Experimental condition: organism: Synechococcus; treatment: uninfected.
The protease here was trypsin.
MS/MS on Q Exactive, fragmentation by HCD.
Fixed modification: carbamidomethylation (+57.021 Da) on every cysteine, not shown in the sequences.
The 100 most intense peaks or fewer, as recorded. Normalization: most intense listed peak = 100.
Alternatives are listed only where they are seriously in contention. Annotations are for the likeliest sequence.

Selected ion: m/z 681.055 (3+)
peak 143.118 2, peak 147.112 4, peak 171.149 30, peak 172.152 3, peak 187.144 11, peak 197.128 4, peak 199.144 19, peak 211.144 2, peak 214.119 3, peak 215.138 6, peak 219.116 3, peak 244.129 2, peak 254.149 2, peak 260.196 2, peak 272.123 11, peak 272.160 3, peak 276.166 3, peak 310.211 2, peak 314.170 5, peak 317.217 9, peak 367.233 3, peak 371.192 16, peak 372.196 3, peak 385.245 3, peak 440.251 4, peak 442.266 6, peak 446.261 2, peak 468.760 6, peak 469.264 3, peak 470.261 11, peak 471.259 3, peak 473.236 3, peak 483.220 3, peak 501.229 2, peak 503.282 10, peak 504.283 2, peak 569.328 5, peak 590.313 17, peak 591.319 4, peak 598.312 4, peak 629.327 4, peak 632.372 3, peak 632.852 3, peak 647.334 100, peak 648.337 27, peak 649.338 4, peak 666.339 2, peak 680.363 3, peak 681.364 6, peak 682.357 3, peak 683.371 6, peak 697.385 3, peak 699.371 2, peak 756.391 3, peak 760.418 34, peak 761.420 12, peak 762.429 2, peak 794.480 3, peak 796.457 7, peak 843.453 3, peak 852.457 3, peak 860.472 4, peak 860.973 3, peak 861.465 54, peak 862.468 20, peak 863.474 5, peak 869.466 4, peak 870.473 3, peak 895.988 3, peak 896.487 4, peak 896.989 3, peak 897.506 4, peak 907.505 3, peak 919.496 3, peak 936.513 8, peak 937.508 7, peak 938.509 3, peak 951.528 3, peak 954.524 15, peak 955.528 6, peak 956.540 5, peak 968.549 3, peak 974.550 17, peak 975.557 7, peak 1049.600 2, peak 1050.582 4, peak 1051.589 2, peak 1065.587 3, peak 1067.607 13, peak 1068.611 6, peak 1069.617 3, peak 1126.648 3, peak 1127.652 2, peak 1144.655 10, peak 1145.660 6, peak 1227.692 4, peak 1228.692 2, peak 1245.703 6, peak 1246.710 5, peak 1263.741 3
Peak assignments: 147.112: y1 +K, 260.196: y2 +L, 317.217: y3 +G, 446.261: y4 +E, 503.282: y5 +G, 590.313: y6 +S, 647.334: y7 +G, 760.418: y8 +L, 861.465: y9 +T, 974.550: y10 +L, 1144.655: y12 +GL, 1245.703: y13 +T, 199.144: b2 +VV, 314.170: b3 +D, 371.192: b4 +G, 470.261: b5 +V, 569.328: b6 +V, 683.371: b7 +N, 796.457: b8 +L, 897.506: b9 +T, 954.524: b10 +G, 1067.607: b11 +L, 629.327: y7-H2O, 843.453: y9-H2O, 1126.648: y12-H2O, 1227.692: y13-H2O, 666.339: b7-NH3, 936.513: b10-H2O, 1049.600: b11-H2O, 1050.582: b11-NH3, 171.149: a2, 442.266: a5, 187.144: internal-LT-CO, 197.128: internal-LT-H2O, 214.119: internal-VN, 215.138: internal-LT, 254.149: internal-LTG-H2O, 272.123: internal-VDG, 272.160: internal-LTG, 385.245: internal-LTGL, 172.152: a2 iso1, 372.196: b4 iso1, 504.283: y5 iso1, 591.319: y6 iso1, 648.337: y7 iso1, 649.338: y7 iso2, 761.420: y8 iso1, 762.429: y8 iso2, 862.468: y9 iso1, 863.474: y9 iso2, 937.508: b10-H2O iso1, 938.509: b10-H2O iso2, 955.528: b10 iso1, 975.557: y10 iso1, 1051.589: b11-NH3 iso1, 1068.611: b11 iso1, 1069.617: b11 iso2, 1127.652: y12-H2O iso1, 1145.660: y12 iso1, 1228.692: y13-H2O iso1, 1246.710: y13 iso1
Peptide candidates:
1. VVDGVVNLTGLLTLGSGEGLK [confident, 99%]
Mods: none | Calculated monoisotopic mass: 2040.1467 Da | Matched intensity: 83% | Cleavages seen: 19 of 20 | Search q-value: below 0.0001 | Measured neutral mass: 2040.143 Da